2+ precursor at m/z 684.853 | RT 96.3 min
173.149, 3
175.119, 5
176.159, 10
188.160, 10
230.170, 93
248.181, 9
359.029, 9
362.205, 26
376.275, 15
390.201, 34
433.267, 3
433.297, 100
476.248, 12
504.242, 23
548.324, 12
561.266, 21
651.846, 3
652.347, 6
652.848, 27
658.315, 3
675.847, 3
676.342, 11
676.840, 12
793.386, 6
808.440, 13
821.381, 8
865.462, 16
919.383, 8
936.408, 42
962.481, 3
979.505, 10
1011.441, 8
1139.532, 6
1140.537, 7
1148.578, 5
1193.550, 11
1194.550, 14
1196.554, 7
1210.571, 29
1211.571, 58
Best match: (tmt)-C(cam)NGPYDGK(tmt)
Match confidence: 99%
Explained intensity: 67%; Bonds covered: 7 of 7; Neutral mass: 1367.691 Da; Cleavage: one end was not made by the enzyme; Residues whose order the peaks leave open: none
Interpreted peaks:
230.170 → tag ion
362.205 → a_1+
376.275 → y_1+
390.201 → b_1+
433.297 → y_2+
476.248 → a_2+
504.242 → b_2+
548.324 → y_3+
561.266 → b_3+
658.315 → b_4+
675.847 → p-H2O++
676.342 → p-NH3++
676.840 → p-NH3++ iso1
793.386 → a_5+
808.440 → y_5+
821.381 → b_5+
865.462 → y_6+
919.383 → b_6-NH3+
936.408 → b_6+
962.481 → y_7-NH3+
979.505 → y_7+

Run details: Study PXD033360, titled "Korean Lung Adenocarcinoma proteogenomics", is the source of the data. The material is from Homo sapiens. The sample: material: lung tissue; clinical group: never-smoker lung adenocarcinoma without EGFR or ALK alteration; extract: tryptic peptides, high-pH reversed-phase fraction, global proteome; fraction: 10. Proteolysis: trypsin. Instrument: Q Exactive (fragmentation by HCD).